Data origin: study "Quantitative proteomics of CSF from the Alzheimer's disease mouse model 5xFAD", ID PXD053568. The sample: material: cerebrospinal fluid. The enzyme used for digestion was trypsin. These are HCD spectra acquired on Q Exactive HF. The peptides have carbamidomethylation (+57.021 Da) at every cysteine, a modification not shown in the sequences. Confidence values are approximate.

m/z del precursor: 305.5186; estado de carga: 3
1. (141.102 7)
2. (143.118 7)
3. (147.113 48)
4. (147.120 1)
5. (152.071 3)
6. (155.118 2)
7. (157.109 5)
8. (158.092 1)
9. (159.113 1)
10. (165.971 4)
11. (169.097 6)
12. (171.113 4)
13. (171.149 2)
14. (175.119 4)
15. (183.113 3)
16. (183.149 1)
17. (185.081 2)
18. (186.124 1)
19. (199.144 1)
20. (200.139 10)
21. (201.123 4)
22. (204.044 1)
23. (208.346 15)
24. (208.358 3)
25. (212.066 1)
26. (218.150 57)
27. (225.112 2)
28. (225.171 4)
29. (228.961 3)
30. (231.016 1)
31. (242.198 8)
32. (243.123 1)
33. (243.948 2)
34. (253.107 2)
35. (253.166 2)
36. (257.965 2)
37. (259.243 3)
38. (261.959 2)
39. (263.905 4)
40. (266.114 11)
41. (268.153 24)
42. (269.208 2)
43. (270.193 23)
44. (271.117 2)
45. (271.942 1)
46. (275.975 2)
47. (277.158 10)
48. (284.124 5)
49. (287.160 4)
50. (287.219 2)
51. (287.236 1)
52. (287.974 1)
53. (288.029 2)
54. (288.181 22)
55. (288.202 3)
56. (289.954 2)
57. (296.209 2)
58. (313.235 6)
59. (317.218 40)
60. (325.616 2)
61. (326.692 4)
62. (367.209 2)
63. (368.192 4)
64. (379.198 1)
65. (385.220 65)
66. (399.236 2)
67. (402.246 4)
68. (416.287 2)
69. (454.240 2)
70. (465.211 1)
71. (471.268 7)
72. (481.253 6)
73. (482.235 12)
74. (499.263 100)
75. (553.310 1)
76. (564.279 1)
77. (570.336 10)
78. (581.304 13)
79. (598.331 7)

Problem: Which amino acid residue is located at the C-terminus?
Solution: The residue is lysine (K).

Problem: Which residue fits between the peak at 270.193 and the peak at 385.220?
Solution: For a gap of 115.027, the match is aspartate (D), with residue mass 115.027.

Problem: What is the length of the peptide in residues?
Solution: The peptide has 8 residues.

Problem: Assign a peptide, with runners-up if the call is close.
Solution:
1. RLDNVVAK	99%

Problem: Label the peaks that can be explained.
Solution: 147.11 y1 +K, 218.15 y2 +A, 317.22 y3 +V, 159.11 y3++, 416.29 y4 +V, 270.19 b2 +RL, 385.22 b3 +D, 499.26 b4 +N, 598.33 b5 +V, 200.14 y2-H2O, 201.12 y2-NH3, 253.17 b2-NH3, 367.21 b3-H2O, 368.19 b3-NH3, 481.25 b4-H2O, 482.24 b4-NH3, 581.30 b5-NH3, 242.20 a2, 471.27 a4, 570.34 a5, 143.12 internal-VA-CO, 171.11 internal-VA, 171.15 internal-VV-CO, 199.14 internal-VV

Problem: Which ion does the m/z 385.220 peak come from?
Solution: Identity of m/z 385.220: b3 - the first 3 residues (RLD), charge 1+.

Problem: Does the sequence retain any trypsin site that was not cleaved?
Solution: 1: after R1.

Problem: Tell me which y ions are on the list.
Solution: y1, y2, y3 and y4.

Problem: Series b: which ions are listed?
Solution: b2, b3, b4 and b5.